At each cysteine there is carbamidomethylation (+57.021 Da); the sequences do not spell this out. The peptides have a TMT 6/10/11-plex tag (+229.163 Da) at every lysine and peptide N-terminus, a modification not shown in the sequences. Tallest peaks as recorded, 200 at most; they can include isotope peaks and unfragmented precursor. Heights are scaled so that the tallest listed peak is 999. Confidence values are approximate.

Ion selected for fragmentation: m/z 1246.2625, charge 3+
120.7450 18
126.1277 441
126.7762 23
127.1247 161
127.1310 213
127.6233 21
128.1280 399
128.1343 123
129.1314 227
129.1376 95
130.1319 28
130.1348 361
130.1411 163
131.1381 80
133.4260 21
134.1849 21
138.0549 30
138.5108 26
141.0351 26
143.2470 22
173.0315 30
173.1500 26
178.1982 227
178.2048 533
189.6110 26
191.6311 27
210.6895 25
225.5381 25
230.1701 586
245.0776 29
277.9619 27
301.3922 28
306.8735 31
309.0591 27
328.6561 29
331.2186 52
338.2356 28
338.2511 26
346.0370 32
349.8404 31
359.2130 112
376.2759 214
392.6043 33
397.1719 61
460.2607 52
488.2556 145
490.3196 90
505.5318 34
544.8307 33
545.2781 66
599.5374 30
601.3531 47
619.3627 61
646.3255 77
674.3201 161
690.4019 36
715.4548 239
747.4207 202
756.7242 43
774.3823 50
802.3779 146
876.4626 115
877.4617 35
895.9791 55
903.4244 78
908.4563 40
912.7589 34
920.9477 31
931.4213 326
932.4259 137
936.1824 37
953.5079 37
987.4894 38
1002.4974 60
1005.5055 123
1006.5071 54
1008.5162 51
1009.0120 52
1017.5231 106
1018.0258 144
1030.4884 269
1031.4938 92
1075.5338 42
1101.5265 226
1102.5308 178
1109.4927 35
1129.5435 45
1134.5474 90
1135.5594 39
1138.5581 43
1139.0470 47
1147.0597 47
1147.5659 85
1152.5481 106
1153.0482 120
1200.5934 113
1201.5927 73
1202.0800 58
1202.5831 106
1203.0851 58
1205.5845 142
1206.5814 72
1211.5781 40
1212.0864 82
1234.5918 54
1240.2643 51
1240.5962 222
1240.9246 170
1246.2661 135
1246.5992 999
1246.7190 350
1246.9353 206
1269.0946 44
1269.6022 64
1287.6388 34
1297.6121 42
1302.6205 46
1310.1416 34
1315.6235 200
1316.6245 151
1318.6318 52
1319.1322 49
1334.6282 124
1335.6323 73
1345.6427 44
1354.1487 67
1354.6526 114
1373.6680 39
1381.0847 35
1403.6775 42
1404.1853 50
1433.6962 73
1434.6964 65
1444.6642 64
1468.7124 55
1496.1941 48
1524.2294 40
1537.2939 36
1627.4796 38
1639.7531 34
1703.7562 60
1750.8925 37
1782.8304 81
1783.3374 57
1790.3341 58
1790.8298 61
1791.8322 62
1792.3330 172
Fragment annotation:
y1 +K	376.2759
y2 +N	490.3196
y3 +E	619.3627
y4 +A	690.4019
y5 +G	747.4207
y6 +E	876.4626
y7 +E	1005.5055
y8 +E	1134.5474
y9 +A	1205.5845
y10 +E	1334.6282
y11 +V	1433.6962
y12 2+ +K	895.9791
y14 2+ +EN	1017.5231
y17 2+ +GSD	1147.0597
y18 2+ +E	1211.5781
y19 2+ +D	1269.0946
y20 2+ +V	1318.6318
y21 2+ +A	1354.1487
y22 2+ +V	1403.6775
b1 +E	359.2130
b2 +E	488.2556
b3 +G	545.2781
b4 +E	674.3201
b5 +Q	802.3779
b6 +E	931.4213
b7 +V	1030.4884
b8 +A	1101.5265
b9 +V	1200.5934
b10 +D	1315.6235
b11 +E	1444.6642
b14 +GSD	1703.7562
b17 2+ +ENK	1152.5481
y3-H2O	601.3531
y7-H2O	987.4894
y14-H2O 2+	1008.5162
y17-NH3 2+	1138.5581
y18-H2O 2+	1202.5831
y21-NH3 2+	1345.6427
b10-H2O	1297.6121
a1	331.2186
a2	460.2607
a4	646.3255
a5	774.3823
a6	903.4244
a7	1002.4974
parent-H2O 3+	1240.2643
parent-NH3 3+	1240.5962
parent 3+	1246.2661
internal-DE	245.0776
tag ion	230.1701
reporter ion	126.1277
reporter ion	127.1247
reporter ion	127.1310
reporter ion	128.1280
reporter ion	128.1343
reporter ion	129.1314
reporter ion	129.1376
reporter ion	130.1319
reporter ion	130.1348
reporter ion	130.1411
reporter ion	131.1381
y6 iso1	877.4617
b6 iso1	932.4259
y7 iso1	1006.5071
y14-H2O 2+ iso1	1009.0120
y14 2+ iso1	1018.0258
b7 iso1	1031.4938
b8 iso1	1102.5308
y8 iso1	1135.5594
y17 2+ iso1	1147.5659
b17 2+ iso1	1153.0482
b9 iso1	1201.5927
y18-H2O 2+ iso1	1203.0851
y9 iso1	1206.5814
y18 2+ iso1	1212.0864
parent-NH3 3+ iso1	1240.9246
y19 2+ iso1	1269.6022
b10 iso1	1316.6245
y20 2+ iso1	1319.1322
y10 iso1	1335.6323
y21 2+ iso1	1354.6526
y22 2+ iso1	1404.1853
y11 iso1	1434.6964
Ranked matches:
1. EEGEQEVAVDEGSDENKVEAEEEGAENK: very strong
Modified residues: only the fixed ones; Chemical formula: C145[13C]12H249N36[15N]3O65; Calculated mass: 3735.7691 Da; Intensity explained: 67%; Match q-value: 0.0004; From protein: High mobility group nucleosome-binding domain-containing protein 5 (Hmgn5, Q9JL35); Residues whose order the peaks leave open: G12-D14, E15-N16

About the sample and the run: The sample was taken from Mus musculus. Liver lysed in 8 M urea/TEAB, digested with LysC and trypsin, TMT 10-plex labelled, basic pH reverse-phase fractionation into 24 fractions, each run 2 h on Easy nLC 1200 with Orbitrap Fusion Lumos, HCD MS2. Experimental condition: run type: fraction series; material: liver; genotype: Hlcs floxed; time: 24 h fasted; tmt mix: eGFP-injected control and iCre-injected Hlcs liver knockout; fraction: 21. Digestion enzyme: trypsin. MS/MS on Orbitrap Fusion Lumos, fragmentation by HCD.